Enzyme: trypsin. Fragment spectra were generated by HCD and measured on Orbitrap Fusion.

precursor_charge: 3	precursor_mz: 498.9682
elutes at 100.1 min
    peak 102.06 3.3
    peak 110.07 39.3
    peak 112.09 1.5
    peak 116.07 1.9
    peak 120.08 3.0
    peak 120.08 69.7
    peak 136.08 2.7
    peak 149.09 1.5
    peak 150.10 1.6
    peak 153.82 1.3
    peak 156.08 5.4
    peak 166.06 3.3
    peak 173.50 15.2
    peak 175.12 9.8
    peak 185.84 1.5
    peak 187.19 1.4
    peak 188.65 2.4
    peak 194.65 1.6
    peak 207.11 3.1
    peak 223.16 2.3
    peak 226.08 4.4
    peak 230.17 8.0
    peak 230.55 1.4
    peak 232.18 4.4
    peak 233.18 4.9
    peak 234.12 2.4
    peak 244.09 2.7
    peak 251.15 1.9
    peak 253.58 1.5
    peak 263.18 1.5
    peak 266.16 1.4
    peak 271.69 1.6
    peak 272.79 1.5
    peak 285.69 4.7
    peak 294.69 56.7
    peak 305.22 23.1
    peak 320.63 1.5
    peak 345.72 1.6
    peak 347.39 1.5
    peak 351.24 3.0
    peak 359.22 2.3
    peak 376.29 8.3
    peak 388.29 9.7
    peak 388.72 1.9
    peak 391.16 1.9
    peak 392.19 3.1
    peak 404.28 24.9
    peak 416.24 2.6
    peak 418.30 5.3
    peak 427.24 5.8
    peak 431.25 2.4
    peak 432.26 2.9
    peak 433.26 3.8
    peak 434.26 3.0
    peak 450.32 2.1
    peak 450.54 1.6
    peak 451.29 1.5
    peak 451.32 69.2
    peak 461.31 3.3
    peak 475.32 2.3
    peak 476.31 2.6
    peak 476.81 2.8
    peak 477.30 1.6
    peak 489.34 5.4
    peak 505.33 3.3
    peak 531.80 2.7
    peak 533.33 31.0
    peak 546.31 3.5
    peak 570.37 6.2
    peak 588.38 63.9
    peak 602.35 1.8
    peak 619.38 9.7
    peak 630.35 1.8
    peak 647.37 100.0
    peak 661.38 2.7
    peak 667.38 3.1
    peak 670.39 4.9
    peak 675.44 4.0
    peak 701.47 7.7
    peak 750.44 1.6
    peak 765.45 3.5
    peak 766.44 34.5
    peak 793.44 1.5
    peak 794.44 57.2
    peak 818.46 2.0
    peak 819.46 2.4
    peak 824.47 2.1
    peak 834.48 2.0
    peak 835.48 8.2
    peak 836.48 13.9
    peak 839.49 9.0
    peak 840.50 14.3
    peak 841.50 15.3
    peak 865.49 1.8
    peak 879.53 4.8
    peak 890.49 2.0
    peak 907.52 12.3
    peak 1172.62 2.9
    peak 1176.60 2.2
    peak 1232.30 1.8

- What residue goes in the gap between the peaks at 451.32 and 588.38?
  For a gap of 137.06, the match is histidine (H), with residue mass 137.06.

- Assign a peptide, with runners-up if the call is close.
  [TMTpro]-VENFIHK[TMTpro] 98%

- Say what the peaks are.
  102.06,Imm-E
110.07,Imm-H
120.08,Imm-F
223.16,int IH-CO
226.08,int EN-H2O
244.09,int EN
251.15,int IH
294.69,y2++
305.22,cleaved tag
351.24,y3++
376.29,a1+
391.16,int ENF
404.28,b1+
451.32,y1+
505.33,a2+
533.33,b2+
546.31,y6++
570.37,y2-H2O+
588.38,y2+
619.38,a3+
630.35,b3-NH3+
647.37,b3+
701.47,y3+
766.44,a4+
794.44,b4+
879.53,a5+
890.49,b5-NH3+
907.52,b5+